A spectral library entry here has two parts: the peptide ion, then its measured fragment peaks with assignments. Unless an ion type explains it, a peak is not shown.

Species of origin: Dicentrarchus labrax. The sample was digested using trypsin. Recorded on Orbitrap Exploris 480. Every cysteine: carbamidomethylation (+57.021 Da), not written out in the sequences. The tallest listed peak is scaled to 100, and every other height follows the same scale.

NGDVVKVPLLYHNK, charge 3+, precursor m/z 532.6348
129.102 / 100 y_1-H2O+
130.086 / 25 y_1-NH3+
136.076 / 56 Y immonium
147.113 / 42 y_1+
172.072 / 18 b_2+
261.155 / 14 y_2+
287.099 / 14 b_3+
398.214 / 19 y_3+
442.753 / 19 y_7++
561.278 / 23 y_4+
674.365 / 22 y_5+
712.393 / 17 b_7+
787.444 / 12 y_6+
884.499 / 59 y_7+
983.565 / 10 y_8+
Estimated probability: 0.99

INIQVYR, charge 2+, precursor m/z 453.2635
136.076 / 23 Y immonium
158.092 / 12 y_1-NH3+
175.119 / 100 y_1+
200.139 / 21 a_2+
211.107 / 15 b_2-NH3+
228.134 / 52 b_2+
242.150 / 5 internal-IQ
321.155 / 6 y_2-NH3+
338.182 / 18 y_2+
341.217 / 14 b_3+
437.254 / 24 y_3+
547.301 / 5 y_4-H2O+
565.310 / 52 y_4+
678.393 / 56 y_5+
775.410 / 11 y_6-NH3+
792.436 / 62 y_6+
Estimated probability: 0.99

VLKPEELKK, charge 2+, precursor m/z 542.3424
129.102 / 100 y_1-H2O+
130.086 / 6 y_1-NH3+
147.113 / 10 y_1+
185.165 / 22 a_2+
213.160 / 7 b_2+
227.103 / 2 internal-PE
242.186 / 11 internal-LK
257.197 / 1 y_2-H2O+
275.207 / 4 y_2+
356.145 / 6 internal-PEE
388.292 / 3 y_3+
427.261 / 2 y_7-H2O++
427.753 / 4 y_7-NH3++
436.266 / 18 y_7++
469.229 / 9 internal-PEEL
484.243 / 1 internal-KPEE
492.807 / 4 y_8++
517.334 / 3 y_4+
597.325 / 11 internal-PEELK
646.373 / 3 y_5+
696.394 / 1 b_6+
725.424 / 7 y_6-H2O+
743.430 / 67 y_6+
809.482 / 2 b_7+
853.513 / 1 y_7-H2O+
871.526 / 20 y_7+
937.581 / 1 b_8+
984.608 / 3 y_8+
Estimated probability: 0.99

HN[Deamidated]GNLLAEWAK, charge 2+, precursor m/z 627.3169
129.102 / 38 y_1-H2O+
130.086 / 14 y_1-NH3+
147.113 / 22 y_1+
159.092 / 100 W immonium
200.139 / 4 y_2-H2O+
201.124 / 4 y_2-NH3+
218.150 / 19 y_2+
253.093 / 12 b_2+
404.230 / 11 y_3+
533.273 / 4 y_4+
537.244 / 5 b_5+
604.311 / 7 y_5+
618.314 / 9 precursor-H2O++
650.324 / 6 b_6+
721.364 / 7 b_7+
850.406 / 20 b_8+
1001.553 / 10 y_9+
1107.512 / 4 b_10+
1116.564 / 16 y_10+
Estimated probability: 0.99